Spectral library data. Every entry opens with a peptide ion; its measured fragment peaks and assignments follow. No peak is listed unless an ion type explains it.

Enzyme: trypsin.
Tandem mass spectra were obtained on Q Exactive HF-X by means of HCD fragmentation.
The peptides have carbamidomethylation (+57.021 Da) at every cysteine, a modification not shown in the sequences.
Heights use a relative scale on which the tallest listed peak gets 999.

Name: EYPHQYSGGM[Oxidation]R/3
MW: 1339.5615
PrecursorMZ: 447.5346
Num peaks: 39
102.06 47 a_1
110.07 136 H immonium
136.08 999 Y immonium
153.07 49 y_2-NH3++
158.09 42 y_1-NH3
175.12 64 y_1
190.10 32 y_3++
207.13 88 internal PH-CO
218.61 52 y_4++
235.12 701 internal PH
262.12 46 y_5++
265.12 526 a_2
275.11 155 b_2-H2O
315.18 81 y_3-CH4SO
322.16 39 y_2
363.18 175 internal PHQ
372.20 474 y_4-CH4SO
379.18 132 y_3
398.68 43 y_7-H2O++
436.20 514 y_4
444.22 129 y_8-CH4SO++
459.24 279 y_5-CH4SO
467.21 46 y_8-H2O++
476.22 314 y_8++
481.71 65 b_8++
492.74 136 y_9-CH4SO++
505.23 34 y_5-H2O
509.22 92 b_4-H2O
515.74 62 y_9-H2O++
516.23 99 y_9-NH3++
523.24 292 y_5
524.74 306 y_9++
622.30 112 y_6-CH4SO
637.28 257 b_5-H2O
686.30 121 y_6
750.36 184 y_7-CH4SO
797.33 35 y_7-NH3
800.34 90 b_6-H2O
814.36 191 y_7
Posterior probability: 99%

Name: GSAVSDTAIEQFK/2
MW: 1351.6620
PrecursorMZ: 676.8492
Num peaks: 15
129.10 223 y_1-H2O
147.12 219 y_1
198.09 999 b_3-H2O
216.10 520 b_3
287.18 360 a_4
294.19 135 y_2
315.17 167 b_4
422.25 129 y_3
551.29 250 y_4
735.41 147 y_6
836.46 221 y_7
951.49 223 y_8
1020.52 107 y_9-H2O
1038.52 993 y_9
1137.59 115 y_10
Posterior probability: 99%